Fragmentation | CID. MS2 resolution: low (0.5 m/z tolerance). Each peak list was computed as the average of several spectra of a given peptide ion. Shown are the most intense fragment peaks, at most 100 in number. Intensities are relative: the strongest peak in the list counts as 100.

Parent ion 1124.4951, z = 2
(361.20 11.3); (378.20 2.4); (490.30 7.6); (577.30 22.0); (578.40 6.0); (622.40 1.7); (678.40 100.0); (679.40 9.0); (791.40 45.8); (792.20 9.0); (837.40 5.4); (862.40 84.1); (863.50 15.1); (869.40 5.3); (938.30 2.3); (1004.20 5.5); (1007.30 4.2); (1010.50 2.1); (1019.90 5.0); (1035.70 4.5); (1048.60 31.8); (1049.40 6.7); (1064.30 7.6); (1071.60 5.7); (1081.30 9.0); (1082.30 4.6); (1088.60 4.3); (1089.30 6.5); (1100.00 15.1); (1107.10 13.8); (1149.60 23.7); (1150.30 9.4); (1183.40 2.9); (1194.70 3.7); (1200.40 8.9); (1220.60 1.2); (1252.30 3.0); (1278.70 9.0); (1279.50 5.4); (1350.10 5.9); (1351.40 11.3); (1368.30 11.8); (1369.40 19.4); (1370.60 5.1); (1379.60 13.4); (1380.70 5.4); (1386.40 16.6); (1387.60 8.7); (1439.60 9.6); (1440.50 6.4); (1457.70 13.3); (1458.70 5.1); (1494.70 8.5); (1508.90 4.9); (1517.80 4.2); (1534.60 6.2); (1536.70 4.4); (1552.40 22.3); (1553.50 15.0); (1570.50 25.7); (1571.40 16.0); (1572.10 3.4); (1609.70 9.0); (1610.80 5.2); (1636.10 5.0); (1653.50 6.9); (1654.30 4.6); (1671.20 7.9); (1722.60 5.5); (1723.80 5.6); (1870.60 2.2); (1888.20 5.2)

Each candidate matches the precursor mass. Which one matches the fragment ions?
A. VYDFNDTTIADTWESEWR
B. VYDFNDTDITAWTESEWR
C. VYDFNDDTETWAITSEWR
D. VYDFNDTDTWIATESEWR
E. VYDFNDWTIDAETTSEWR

C, namely VYDFNDDTETWAITSEWR.

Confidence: confident
Fragment ions:
  361.20 y2
  490.30 y3
  577.30 y4
  678.40 y5
  791.40 y6
  862.40 y7
  1048.60 y8
  1149.60 y9
  1278.70 y10
  1379.60 y11
  1494.70 y12
  1609.70 y13
  378.20 b3
  869.40 b7
  1200.40 b10
  1386.40 b11
  1457.70 b12
  622.40 b5-NH3
  1081.30 b9-H2O
  1183.40 b10-NH3
  1439.60 b12-H2O
  578.40 y4 isotope
  679.40 y5 isotope
  863.50 y7 isotope
  1049.40 y8 isotope
  1279.50 y10 isotope
  1380.70 y11 isotope
  1387.60 b11 isotope
  1458.70 b12 isotope
  1610.80 y13 isotope